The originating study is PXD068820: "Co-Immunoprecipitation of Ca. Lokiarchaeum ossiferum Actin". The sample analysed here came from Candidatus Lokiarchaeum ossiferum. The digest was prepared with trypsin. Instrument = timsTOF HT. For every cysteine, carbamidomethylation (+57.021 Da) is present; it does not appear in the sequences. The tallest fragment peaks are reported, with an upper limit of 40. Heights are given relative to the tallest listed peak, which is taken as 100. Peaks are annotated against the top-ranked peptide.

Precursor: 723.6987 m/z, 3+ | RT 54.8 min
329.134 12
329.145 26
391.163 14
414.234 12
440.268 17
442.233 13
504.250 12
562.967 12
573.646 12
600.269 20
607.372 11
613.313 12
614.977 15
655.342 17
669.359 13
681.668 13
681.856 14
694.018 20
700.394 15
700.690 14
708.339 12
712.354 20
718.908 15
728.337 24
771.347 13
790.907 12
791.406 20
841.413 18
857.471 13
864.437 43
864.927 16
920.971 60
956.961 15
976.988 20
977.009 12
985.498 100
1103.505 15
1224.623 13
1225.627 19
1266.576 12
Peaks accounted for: 329.15 = b3, 391.16 = int(FDQ), 414.23 = a4, 442.23 = b4, 504.25 = int(IFDQ), 655.34 = y5, 669.36 = y11^2, 790.91 = y13^2, 791.41 = y13^2 isotope, 864.44 = y14^2, 920.97 = y15^2, 976.99 = y16-NH3^2, 985.50 = y16^2, 1224.62 = y10, 1225.63 = y10 isotope
Hits: {"AQEIFDQLIQDNVLEHEK": 0.90}
PTMs: none; Theoretical neutral mass: 2168.0750 Da; Share of listed intensity explained: 52%; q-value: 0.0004; Protein: Tetratricopeptide repeat protein (NEF87_003098, A0ABY6HTG8); Residues: 351-368; Organism: Candidatus Lokiarchaeum; Neutral mass: 2168.074 Da; Order not shown by the fragments: A1-Q2, D6-Q7, I9-V13, L14-K18